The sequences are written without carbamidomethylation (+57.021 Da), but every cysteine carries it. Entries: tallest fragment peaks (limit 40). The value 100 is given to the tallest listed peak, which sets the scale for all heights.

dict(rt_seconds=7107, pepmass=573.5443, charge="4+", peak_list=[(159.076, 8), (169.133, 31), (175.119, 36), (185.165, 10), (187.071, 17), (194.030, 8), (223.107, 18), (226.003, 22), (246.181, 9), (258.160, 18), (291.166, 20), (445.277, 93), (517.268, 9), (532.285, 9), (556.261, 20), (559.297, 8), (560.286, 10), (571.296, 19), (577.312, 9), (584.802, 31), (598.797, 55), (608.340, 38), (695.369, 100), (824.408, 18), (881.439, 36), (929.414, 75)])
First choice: AKEGQDKIYYLTGESYAQVK [0.90]
Molecular formula: C103H159N25O34
Matched intensity: 53%
Cleavages seen: 8 of 19
Peak annotations:
246.181  y2
445.277  y4
608.340  y5
695.369  y6
824.408  y7
881.439  y8
517.268  b9²⁺
598.797  b10²⁺
159.076  internal TG
187.071  internal EG

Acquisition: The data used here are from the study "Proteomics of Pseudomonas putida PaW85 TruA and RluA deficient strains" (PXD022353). The origin of the sample is Pseudomonas putida KT2440. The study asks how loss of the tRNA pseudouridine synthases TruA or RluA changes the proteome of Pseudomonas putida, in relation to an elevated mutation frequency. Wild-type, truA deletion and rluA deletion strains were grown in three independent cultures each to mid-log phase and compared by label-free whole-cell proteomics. The sample: strain: PaW85 (KT2440 isogenic); material: whole cells; genotype: rluA deletion; medium: M9 glucose + casamino acids; time: mid-log phase. Digested with trypsin. The instrument used was LTQ Orbitrap XL.